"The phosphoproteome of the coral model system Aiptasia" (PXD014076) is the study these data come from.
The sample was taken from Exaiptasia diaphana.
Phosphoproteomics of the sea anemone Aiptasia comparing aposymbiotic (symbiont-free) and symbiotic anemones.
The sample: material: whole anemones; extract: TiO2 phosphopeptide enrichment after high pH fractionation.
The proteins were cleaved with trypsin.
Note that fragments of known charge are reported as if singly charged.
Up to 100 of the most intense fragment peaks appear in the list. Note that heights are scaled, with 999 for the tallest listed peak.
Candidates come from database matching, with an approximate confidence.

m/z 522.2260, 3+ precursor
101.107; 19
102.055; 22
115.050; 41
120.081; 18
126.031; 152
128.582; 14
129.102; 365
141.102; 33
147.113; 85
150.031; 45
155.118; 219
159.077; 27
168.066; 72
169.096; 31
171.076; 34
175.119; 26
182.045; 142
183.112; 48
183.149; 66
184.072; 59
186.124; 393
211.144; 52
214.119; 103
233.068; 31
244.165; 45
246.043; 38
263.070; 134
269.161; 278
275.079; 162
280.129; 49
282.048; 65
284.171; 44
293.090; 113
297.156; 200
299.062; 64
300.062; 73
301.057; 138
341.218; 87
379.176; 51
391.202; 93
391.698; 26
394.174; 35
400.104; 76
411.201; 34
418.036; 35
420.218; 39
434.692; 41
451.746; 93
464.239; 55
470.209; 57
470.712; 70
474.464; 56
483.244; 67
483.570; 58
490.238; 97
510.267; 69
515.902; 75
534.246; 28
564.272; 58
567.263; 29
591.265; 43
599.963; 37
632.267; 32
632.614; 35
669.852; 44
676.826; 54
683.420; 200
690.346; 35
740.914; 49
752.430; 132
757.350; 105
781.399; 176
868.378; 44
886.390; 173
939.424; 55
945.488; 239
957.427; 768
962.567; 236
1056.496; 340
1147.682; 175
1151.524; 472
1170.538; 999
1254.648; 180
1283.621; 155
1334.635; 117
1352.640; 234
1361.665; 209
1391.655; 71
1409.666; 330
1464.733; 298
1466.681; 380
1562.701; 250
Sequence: GGS[Phospho]INVAEDDDKHK, near certain
Modified residues: phosphorylation on S3 | Calculated monoisotopic mass: 1563.6566 Da | Share of listed intensity explained: 38% | Cleavages seen: 9 of 13 | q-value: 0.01 | Source protein: RNA-binding protein 15B (A0A913XVY6) | Position in protein: 616-629 | Measured neutral mass: 1563.656 Da
Identified fragments:
101.107	immonium K
102.055	immonium E
115.050	b2
129.102	y1-H2O
147.113	y1
184.072	b3-H3PO4
282.048	b3
284.171	y2
297.156	b4-H3PO4
379.176	y6 2+
411.201	b5-H3PO4
434.692	y7-H2O 2+
470.209	y8-H2O 2+
510.267	b6-H3PO4
676.826	y12-H3PO4 2+
757.350	y6
868.378	y7-H2O
886.390	y7
939.424	y8-H2O
957.427	y8
1056.496	y9
1170.538	y10
1283.621	y11
1352.640	y12-H3PO4
1409.666	y13-H3PO4